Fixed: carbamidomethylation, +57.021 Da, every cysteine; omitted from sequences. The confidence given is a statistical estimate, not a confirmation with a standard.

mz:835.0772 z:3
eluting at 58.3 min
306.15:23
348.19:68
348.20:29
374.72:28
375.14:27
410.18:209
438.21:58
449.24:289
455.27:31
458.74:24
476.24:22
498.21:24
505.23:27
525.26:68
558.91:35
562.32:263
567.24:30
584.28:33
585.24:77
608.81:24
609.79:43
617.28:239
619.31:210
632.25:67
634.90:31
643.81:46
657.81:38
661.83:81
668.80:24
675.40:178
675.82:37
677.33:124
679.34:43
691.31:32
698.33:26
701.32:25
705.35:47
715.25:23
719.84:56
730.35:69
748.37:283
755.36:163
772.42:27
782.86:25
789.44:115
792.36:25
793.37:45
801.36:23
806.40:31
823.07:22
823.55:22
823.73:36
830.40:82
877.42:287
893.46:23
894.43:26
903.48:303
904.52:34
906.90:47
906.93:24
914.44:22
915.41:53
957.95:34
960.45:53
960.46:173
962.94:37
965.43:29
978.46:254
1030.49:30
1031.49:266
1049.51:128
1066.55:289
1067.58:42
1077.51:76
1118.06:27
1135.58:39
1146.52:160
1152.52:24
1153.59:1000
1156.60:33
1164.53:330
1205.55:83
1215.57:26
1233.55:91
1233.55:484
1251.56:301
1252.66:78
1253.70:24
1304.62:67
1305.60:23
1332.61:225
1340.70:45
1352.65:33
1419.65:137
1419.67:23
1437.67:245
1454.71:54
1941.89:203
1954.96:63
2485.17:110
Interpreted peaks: y4 = 348.19 | b4 = 410.18 | y5 = 449.24 | b11^2 = 525.26 | y6 = 562.32 | b13-H2O^2 = 617.28 | y13-NH3^2 = 661.83 | y7 = 675.40 | b14^2 = 675.82 | b7 = 677.33 | b8 = 748.37 | y8-NH3 = 772.42 | y8 = 789.44 | b9 = 877.42 | y9 = 903.48 | b10-H2O = 960.45 | b19-NH3^2 = 962.94 | b10 = 978.46 | b11-H2O = 1031.49 | b11 = 1049.51 | y10 = 1066.55 | y11-H2O = 1135.58 | b12-H2O = 1146.52 | y11 = 1153.59 | b12 = 1164.53 | b13-H2O = 1233.55 | b13 = 1251.56 | y12 = 1252.66 | b14-H2O = 1332.61 | b15-H2O = 1419.65 | b15 = 1437.67 | y14 = 1454.71 | b19 = 1941.89
Peptide call: NHGTPLGAETADSVSYNNLITSGGK - highly likely, 90%; alternatively HNGTPLGAETADSVSYNNLITSGGK - less likely, 10%
These differ by one swap of neighbours.
Mods: none
Molecular formula: C105H167N31O40
Error: +4.4 ppm
Intensity explained: 69%
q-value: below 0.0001
Order taken from the database: N1-T4, P5-G7, S22-K25

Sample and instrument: The enzyme used for digestion was trypsin. MS used: timsTOF Pro.